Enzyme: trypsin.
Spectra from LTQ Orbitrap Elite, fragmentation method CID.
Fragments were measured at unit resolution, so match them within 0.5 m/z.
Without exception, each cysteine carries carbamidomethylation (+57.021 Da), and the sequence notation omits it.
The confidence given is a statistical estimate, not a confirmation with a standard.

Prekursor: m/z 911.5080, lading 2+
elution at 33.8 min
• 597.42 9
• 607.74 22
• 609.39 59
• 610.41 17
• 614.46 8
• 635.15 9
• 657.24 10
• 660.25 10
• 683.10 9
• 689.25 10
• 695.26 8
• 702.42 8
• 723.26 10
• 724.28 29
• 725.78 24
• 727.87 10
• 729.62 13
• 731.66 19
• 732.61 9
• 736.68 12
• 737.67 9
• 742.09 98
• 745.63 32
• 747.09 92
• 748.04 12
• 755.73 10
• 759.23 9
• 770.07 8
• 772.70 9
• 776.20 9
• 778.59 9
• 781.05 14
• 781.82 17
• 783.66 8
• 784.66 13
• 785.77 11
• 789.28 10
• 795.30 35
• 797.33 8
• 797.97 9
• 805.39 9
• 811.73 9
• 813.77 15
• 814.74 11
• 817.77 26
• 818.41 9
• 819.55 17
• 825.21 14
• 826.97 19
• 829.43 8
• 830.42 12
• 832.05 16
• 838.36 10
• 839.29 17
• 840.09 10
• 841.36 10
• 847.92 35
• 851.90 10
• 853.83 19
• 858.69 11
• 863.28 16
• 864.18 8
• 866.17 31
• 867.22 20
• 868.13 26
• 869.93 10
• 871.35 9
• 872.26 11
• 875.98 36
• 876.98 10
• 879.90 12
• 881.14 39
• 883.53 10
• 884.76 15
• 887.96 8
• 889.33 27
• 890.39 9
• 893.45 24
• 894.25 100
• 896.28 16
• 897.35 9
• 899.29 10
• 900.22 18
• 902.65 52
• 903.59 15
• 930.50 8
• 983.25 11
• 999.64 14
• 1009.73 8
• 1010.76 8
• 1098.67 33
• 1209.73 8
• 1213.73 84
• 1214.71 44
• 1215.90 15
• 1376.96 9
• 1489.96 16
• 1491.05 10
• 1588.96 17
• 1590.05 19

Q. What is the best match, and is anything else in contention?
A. LSEKRAQSVVDYLVSK
Certainty: very high, 99%

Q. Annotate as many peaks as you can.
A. {"609.39": "y5", "724.28": "y6", "1009.73": "y9", "683.10": "y12(2+)", "747.09": "y13(2+)", "614.46": "b5", "999.64": "b9", "1098.67": "b10", "1213.73": "b11", "1489.96": "b13", "745.63": "b13(2+)", "1588.96": "b14", "597.42": "b5-NH3", "883.53": "b8-NH3", "829.43": "b15-H2O(2+)", "795.30": "b14(2+) or b7-H2O", "902.65": "prec-H2O(2+)", "610.41": "y5 isotope", "1214.71": "b11 isotope", "1491.05": "b13 isotope", "1590.05": "b14 isotope"}

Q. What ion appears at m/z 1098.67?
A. m/z 1098.67: b10, the first 10 residues (LSEKRAQSVV), charge 1+.